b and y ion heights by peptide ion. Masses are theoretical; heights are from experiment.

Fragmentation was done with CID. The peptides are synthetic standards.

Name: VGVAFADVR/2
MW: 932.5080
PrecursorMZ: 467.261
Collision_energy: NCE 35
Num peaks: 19
157.0972 48 b_2
175.1190 31 y_1
256.1656 235 b_3
274.1874 458 y_2
304.1635 17 y_5^2
327.2027 302 b_4
339.6821 11 y_6^2
389.2143 447 y_3
389.2163 447 y_7^2
417.7271 28 y_8^2
460.2514 398 y_4
474.2711 83 b_5
545.3082 89 b_6
607.3198 999 y_5
660.3351 252 b_7
678.3569 869 y_6
759.4036 37 b_8
777.4254 120 y_7
834.4468 140 y_8

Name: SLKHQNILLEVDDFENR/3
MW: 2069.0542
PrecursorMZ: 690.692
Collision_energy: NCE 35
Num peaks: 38
201.1234 13 b_2
283.1401 5 y_4^2
289.1619 84 y_2
329.2183 6 b_3
398.1670 57 y_6^2
411.2350 156 b_7^2
418.2045 153 y_3
466.2773 33 b_4
467.7771 361 b_8^2
512.2225 48 y_8^2
524.3191 641 b_9^2
565.2729 407 y_4
568.7646 158 y_9^2
588.8404 662 b_10^2
594.3358 58 b_5
625.3066 129 y_10^2
638.3746 698 b_11^2
680.2998 421 y_5
681.8486 261 y_11^2
695.8881 5 b_12^2
708.3787 26 b_6
738.8701 63 y_12^2
753.4016 281 b_13^2
795.3268 999 y_6
821.4628 185 b_7
826.9358 181 b_14^2
871.4288 34 y_14^2
891.4570 137 b_15^2
894.3952 627 y_7
934.5469 137 b_8
935.4763 119 y_15^2
1023.4378 555 y_8
1047.6310 88 b_9
1136.5219 315 y_9
1176.6736 57 b_10
1249.6060 116 y_10
1275.7419 7 b_11
1362.6899 13 y_11

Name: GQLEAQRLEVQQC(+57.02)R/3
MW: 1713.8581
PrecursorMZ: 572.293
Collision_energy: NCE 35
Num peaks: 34
175.1190 8 y_1
186.0873 136 b_2
232.1077 1 y_3^2
296.1370 13 y_4^2
299.1714 100 b_3
335.1496 62 y_2
345.6712 45 y_5^2
392.2090 33 b_7^2
410.1925 17 y_6^2
428.2140 62 b_4
448.7511 68 b_8^2
463.2082 124 y_3
466.7346 8 y_7^2
499.2511 64 b_5
513.2723 188 b_9^2
544.7851 113 y_8^2
562.8066 250 b_10^2
591.2668 160 y_4
608.8144 166 y_9^2
626.8359 144 b_11^2
627.3097 144 b_6
644.3329 398 y_10^2
690.3351 225 y_5
690.8651 225 b_12^2
708.8542 889 y_11^2
765.3963 999 y_12^2
770.8805 17 b_13^2
783.4108 10 b_7
819.3777 77 y_6
829.4256 2 y_13^2
896.4948 15 b_8
932.4619 19 y_7
1025.5375 29 b_9
1124.6058 10 b_10

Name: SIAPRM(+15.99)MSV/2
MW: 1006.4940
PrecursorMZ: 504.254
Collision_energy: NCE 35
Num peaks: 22
201.1234 282 b_2
205.1183 40 y_2
263.1608 1 b_5^2
272.1605 192 b_3
320.1513 1 y_5^2
336.1588 14 y_3
336.6785 14 b_6^2
368.6777 135 y_6^2
369.2133 135 b_4
402.1988 12 b_7^2
404.1962 999 y_7^2
445.7148 156 b_8^2
460.7383 9 y_8^2
483.1942 6 y_4
525.3143 6 b_5
639.2953 9 y_5
672.3497 20 b_6
736.3480 563 y_6
803.3903 65 b_7
807.3851 589 y_7
890.4222 34 b_8
920.4692 1 y_8

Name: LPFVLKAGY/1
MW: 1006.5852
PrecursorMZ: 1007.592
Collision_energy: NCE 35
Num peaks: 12
310.1397 6 y_3
358.2125 57 b_3
438.2347 163 y_4
457.2809 399 b_4
551.3188 140 y_5
570.3650 392 b_5
650.3872 112 y_6
698.4600 542 b_6
769.4971 999 b_7
797.4556 73 y_7
826.5186 619 b_8
894.5084 38 y_8